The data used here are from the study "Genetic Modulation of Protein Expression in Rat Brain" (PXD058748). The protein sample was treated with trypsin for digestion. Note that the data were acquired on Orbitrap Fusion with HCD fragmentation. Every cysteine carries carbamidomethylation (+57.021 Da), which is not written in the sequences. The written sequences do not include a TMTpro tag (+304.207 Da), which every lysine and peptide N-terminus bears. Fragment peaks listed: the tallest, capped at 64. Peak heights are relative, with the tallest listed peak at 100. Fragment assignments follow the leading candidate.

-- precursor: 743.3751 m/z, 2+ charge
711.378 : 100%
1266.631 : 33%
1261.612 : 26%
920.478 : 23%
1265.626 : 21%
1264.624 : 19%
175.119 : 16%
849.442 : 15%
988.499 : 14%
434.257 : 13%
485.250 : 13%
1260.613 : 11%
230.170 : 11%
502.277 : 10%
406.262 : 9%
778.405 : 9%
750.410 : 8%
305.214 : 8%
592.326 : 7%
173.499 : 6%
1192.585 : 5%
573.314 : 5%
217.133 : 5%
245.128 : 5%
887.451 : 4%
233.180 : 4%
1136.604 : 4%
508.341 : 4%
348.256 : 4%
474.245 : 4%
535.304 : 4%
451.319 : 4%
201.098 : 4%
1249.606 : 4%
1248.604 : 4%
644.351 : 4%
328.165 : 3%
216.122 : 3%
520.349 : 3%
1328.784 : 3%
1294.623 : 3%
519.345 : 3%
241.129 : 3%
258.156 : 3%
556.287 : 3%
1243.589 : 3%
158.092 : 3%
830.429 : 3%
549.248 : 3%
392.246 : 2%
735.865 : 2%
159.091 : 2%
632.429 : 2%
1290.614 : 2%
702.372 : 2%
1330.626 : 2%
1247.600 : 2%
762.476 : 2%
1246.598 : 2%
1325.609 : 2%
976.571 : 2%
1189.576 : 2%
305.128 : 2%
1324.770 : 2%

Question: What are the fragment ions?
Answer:
* 711.38 = prec-CH4SO 2+
* 920.48 = b6
* 175.12 = y1
* 849.44 = b5
* 988.50 = y9-CH4SO
* 434.26 = b1
* 502.28 = y4-CH4SO
* 406.26 = a1
* 778.41 = b4
* 750.41 = a4
* 305.21 = cleaved tag
* 592.33 = b3
* 573.31 = y5-CH4SO
* 887.45 = y8-CH4SO
* 535.30 = b2
* 644.35 = y6-CH4SO
* 258.16 = y2-CH4SO
* 158.09 = y1-NH3
* 830.43 = y7-CH4SO
* 549.25 = y4-NH3
* 159.09 = immonium W
* 305.13 = y2-NH3

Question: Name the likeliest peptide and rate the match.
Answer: ETGWAAPFM(ox)R (confidence 99%)

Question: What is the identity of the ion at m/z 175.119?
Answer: The ion at m/z 175.119 is y1, corresponding to the last residue (R), charge 1+.

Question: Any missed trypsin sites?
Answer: No.

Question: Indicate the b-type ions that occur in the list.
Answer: b1, b2, b3, b4, b5 and b6.

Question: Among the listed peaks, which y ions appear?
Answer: y1.